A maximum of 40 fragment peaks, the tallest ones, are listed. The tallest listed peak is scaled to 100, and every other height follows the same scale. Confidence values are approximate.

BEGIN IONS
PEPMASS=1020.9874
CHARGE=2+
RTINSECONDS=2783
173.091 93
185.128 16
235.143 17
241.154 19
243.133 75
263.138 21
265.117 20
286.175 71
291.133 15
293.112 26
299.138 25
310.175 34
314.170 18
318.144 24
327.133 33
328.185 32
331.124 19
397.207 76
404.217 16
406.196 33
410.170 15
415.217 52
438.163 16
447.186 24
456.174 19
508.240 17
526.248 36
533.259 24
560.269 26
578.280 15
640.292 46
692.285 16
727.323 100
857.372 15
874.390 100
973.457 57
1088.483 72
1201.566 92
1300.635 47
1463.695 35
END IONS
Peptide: TALEYYVLDVFSNESYK
Confidence: 99%
Close rivals: n/a
Precursor mass error: -6.1 ppm | Matched intensity: 90% | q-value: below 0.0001 | Residues whose order the peaks leave open: T1-A2, Y16-K17
Explained peaks: y7 874.390, y6 727.323, b2 173.091, y10 1201.566, y3 397.207, internal-LE 243.133, y9 1088.483, b3 286.175, y8 973.457, b4 415.217, y11 1300.635, y5 640.292, y4 526.248, y12 1463.695, y2 310.175, internal-YY 327.133, internal-LEY 406.196, internal-VLD 328.185, internal-EY 293.112, b5-H2O 560.269, internal-YY-CO 299.138, internal-YV 263.138, internal-EY-CO 265.117, internal-EYY 456.174, internal-SNE 331.124, internal-ALE 314.170, y4-H2O 508.240, internal-YV-CO 235.143, internal-EYY-H2O 438.163, internal-AL 185.128, y7-NH3 857.372, b5 578.280

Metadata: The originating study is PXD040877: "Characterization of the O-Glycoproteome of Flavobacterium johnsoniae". In terms of species, the sample is from Flavobacterium johnsoniae UW101. Experimental condition: strain: UW101; material: soluble fraction; extract: SDS-PAGE gel bands, trypsin digest. Peptides were generated by digestion with trypsin. These spectra were measured on Orbitrap Fusion Lumos.